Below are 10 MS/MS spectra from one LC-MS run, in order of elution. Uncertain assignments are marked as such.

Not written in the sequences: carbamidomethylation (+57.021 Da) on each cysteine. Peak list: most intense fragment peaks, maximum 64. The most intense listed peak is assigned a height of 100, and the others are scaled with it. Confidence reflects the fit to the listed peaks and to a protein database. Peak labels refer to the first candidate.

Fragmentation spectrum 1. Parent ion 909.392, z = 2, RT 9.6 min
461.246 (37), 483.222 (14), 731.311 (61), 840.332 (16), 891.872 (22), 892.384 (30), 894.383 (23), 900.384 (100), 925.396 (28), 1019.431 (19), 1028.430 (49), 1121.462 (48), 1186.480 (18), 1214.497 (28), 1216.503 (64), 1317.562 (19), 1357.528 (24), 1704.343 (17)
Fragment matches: none made
Shortlist: no reliable match

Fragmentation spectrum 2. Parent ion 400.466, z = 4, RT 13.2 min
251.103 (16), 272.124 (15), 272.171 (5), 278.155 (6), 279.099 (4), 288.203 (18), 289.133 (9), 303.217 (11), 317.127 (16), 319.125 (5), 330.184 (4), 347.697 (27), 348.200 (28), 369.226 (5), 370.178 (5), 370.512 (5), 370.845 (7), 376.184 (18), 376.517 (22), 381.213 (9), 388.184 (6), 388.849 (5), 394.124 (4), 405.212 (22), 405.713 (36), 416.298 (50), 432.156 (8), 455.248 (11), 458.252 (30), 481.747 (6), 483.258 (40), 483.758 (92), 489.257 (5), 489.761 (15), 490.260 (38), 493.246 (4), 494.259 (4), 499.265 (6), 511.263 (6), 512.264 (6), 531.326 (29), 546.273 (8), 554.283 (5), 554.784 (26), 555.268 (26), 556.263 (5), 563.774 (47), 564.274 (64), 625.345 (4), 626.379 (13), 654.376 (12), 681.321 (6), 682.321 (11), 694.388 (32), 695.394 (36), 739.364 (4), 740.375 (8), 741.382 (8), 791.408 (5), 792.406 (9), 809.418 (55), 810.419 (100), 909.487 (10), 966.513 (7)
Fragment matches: none made
Shortlist: unidentified

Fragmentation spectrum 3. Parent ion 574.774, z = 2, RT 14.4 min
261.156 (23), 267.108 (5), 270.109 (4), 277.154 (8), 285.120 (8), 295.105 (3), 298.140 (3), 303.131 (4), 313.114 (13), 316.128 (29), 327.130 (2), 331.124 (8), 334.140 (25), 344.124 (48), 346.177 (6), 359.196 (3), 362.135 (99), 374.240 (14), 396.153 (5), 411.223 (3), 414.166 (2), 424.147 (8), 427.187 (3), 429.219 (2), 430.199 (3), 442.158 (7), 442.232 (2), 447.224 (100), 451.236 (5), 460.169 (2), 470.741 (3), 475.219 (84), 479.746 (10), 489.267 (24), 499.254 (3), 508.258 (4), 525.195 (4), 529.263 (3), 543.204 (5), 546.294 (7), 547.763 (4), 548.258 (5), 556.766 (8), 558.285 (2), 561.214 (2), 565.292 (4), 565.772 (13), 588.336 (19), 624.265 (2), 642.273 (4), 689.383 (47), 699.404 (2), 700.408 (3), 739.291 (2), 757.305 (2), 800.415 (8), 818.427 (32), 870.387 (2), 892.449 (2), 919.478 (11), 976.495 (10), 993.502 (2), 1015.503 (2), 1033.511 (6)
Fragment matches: none made
Shortlist: none found

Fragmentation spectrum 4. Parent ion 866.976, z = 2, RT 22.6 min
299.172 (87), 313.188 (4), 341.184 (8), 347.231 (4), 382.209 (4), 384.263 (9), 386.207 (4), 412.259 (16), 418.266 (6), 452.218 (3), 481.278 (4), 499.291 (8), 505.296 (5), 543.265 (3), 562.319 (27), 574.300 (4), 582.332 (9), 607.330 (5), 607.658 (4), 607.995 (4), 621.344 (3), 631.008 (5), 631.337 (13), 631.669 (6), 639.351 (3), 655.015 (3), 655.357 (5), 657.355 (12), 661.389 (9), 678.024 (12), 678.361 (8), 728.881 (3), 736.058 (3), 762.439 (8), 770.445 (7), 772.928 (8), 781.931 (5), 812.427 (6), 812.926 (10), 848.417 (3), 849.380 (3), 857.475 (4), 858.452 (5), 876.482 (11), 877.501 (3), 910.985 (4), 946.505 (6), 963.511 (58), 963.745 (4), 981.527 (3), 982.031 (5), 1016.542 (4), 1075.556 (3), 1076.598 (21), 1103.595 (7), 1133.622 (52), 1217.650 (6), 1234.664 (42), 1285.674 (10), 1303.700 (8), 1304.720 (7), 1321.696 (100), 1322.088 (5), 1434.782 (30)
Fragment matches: none made
Shortlist: none found

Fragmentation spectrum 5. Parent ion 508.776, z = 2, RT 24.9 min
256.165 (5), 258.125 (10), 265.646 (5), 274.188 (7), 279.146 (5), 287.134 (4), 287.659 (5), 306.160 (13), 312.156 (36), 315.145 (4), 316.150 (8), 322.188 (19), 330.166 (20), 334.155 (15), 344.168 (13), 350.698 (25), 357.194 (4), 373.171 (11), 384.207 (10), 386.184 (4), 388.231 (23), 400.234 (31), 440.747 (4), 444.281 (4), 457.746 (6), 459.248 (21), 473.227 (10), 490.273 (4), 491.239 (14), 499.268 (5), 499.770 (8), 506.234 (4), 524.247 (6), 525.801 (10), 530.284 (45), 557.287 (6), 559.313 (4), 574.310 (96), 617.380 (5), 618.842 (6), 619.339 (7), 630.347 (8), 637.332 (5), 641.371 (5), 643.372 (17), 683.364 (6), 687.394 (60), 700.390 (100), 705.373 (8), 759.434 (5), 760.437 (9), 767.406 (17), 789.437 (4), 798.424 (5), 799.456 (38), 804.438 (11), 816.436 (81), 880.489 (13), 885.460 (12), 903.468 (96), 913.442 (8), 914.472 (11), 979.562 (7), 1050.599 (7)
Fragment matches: y2+ +VR (274.19) | y3+ +N (388.23) | y4+ +W (574.31) | y4++ (287.66) | y5+ +I (687.39) | y6+ +E (816.44) | y7+ +S (903.47) | b3+ +LSE (330.17) | y4-NH3+ (557.29) | y4-NH3++ (279.15) | y6-H2O+ (798.42) | y7-H2O+ (885.46) | b3-H2O+ (312.16) | precursor-H2O++ (499.77)
Shortlist:
1. LSEIWNVR (confidence 0.90)
PTMs: none | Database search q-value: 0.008 | Protein match: Adventurous-gliding motility protein Z (aglZ, Q1D823) | Residues the ladder does not order: V7-R8
Further peaks fit a co-eluting peptide: TGGAWAVIHADSLPK [z=3] - b4+ (287.13) | y4+ (444.28) | y5+ (559.31) | y6+ (630.35) | y7+ (767.41) | y8+ (880.49) | y9+ (979.56) | y10+ (1050.60)

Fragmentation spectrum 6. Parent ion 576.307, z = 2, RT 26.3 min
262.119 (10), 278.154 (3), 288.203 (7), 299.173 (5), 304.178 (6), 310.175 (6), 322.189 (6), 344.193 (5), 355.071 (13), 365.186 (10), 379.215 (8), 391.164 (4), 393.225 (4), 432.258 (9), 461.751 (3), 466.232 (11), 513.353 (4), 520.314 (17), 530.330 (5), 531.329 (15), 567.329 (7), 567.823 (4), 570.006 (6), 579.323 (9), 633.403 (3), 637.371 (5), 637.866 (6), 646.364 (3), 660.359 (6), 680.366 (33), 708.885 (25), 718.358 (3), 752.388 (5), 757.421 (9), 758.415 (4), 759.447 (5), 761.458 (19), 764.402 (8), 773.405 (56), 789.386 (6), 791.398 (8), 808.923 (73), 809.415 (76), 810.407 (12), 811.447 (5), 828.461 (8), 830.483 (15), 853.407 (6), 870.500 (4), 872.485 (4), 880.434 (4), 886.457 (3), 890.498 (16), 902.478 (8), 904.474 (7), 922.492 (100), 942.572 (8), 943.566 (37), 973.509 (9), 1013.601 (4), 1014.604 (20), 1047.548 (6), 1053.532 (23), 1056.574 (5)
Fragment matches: y2+ +YK (310.18) | y4+ +PI (520.31) | y5+ +L (633.40) | y7+ +GA (761.46) | y8+ +E (890.50) | b2+ +NF (262.12) | b3+ +E (391.16) | y8-H2O+ (872.49)
Shortlist:
1. NFEGALPIYK (confidence 0.70)
2. none of these (confidence 0.30)
Further peaks fit a co-eluting peptide: HALALDLELR [z=2] - y2+ (288.20) | b3+ (322.19) | b4+ (393.23) | y4+ (530.33) | y9+ (1013.60)

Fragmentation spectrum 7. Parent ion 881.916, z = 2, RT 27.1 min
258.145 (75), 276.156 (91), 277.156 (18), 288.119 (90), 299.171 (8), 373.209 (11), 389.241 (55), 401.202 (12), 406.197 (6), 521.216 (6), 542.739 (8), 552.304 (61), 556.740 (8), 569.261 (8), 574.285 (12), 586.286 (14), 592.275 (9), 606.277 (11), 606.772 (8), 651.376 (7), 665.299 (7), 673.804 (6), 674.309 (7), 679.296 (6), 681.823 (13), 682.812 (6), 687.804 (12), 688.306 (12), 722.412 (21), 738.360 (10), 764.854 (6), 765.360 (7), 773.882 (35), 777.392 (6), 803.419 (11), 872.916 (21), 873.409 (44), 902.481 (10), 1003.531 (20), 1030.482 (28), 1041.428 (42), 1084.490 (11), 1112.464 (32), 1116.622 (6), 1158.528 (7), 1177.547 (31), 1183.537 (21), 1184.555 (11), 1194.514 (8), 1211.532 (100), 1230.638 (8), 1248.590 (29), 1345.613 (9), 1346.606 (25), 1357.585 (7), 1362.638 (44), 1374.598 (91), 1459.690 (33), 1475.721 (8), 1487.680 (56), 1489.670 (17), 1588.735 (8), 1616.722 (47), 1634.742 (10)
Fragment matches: none made
Shortlist: none found
Part of the spectrum fits: MPGHYGVDQVTTQNLTVVDVDVEK [z=3] - y2+ (276.16) | y7+ (803.42) | y8+ (902.48) | y9+ (1003.53) | b10+ (1084.49) | y10+ (1116.62)

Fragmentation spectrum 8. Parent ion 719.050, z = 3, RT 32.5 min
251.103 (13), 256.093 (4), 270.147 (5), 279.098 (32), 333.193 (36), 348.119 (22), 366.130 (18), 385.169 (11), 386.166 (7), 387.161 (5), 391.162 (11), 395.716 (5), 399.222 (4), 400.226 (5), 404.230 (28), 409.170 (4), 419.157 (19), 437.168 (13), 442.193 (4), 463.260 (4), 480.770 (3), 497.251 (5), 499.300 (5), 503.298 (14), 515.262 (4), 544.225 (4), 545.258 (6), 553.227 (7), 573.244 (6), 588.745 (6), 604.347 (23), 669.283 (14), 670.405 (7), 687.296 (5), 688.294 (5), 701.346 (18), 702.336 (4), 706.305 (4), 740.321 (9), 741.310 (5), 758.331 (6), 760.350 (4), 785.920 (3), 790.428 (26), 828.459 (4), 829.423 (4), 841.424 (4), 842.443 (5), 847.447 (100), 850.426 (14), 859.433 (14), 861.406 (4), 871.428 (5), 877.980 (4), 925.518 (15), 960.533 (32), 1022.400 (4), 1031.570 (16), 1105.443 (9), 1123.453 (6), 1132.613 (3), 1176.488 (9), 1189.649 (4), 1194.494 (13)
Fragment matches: none made
Shortlist: no reliable match
Part of the spectrum fits: YDSAPATDGSGTALGWTVAWK [z=3] - b2+ (279.10) | y2+ (333.19) | b3+ (366.13) | y3+ (404.23) | b4+ (437.17) | y4+ (503.30) | y5+ (604.35) | b7+ (706.31) | y6+ (790.43) | y7+ (847.45) | y8+ (960.53) | b11+ (1022.40) | y9+ (1031.57) | b12+ (1123.45) | y10+ (1132.61) | b13+ (1194.49)

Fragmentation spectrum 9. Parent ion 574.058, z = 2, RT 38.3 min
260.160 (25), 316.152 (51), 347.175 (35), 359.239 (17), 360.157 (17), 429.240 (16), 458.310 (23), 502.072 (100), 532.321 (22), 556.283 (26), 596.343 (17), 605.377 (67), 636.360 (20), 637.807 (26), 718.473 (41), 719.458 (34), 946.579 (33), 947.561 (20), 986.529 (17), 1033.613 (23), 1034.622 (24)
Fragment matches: none made
Shortlist: unidentified
Part of the spectrum fits: LSDLLFVLAR [z=2] - b3+ (316.15) | y3+ (359.24) | y4+ (458.31) | y5+ (605.38) | y8+ (946.58)

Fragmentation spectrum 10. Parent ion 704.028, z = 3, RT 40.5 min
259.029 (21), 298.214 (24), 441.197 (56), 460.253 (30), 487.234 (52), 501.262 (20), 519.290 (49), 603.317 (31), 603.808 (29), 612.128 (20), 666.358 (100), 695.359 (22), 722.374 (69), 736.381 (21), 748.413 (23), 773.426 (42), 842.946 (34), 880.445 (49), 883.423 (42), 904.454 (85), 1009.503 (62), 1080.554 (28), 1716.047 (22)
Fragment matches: none made
Shortlist: none found

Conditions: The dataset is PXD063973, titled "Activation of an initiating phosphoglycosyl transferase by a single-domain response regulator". Biological source: Myxococcus xanthus DK 1622. Experimental condition: strain: DK1622 background; material: cells. Protease used: trypsin. Note that the data were acquired on Orbitrap Exploris 480 with HCD fragmentation.